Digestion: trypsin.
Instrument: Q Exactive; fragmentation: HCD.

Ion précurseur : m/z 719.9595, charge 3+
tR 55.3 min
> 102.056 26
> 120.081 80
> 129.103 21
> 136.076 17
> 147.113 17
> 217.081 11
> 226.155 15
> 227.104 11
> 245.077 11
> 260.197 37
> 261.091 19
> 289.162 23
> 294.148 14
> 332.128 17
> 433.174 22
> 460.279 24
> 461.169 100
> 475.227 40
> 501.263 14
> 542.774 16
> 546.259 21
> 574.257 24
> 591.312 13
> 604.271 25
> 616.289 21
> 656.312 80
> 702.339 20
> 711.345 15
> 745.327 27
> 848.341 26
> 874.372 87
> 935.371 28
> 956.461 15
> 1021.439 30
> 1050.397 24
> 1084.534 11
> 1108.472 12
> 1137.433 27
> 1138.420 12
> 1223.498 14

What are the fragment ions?
102.056 -> imm. E, 120.081 -> imm. F, 217.081 -> internal SE, 245.077 -> internal DE, 289.162 -> y3, 475.227 -> y5, 501.263 -> b4, 604.271 -> y6, 616.289 -> b5, 745.327 -> b6, 848.341 -> y8, 874.372 -> b7, 935.371 -> y9, 1021.439 -> b8, 1050.397 -> y10, 1108.472 -> b9, 1137.433 -> y11, 1223.498 -> b10

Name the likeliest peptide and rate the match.
RIAC(+57.02)DEEFSDSEDEGEGGR, probability 0.99

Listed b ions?
b4, b5, b6, b7, b8, b9 and b10.

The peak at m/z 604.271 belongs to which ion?
m/z 604.271 is due to y6, that is, the last 6 residues (EGEGGR), charge 1+.

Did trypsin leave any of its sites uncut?
1 missed: after R1.

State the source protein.
Histone deacetylase 2 (HDAC2, P56519, Gallus gallus), residues 414 to 432 (not unique: other genes encoding it, 7).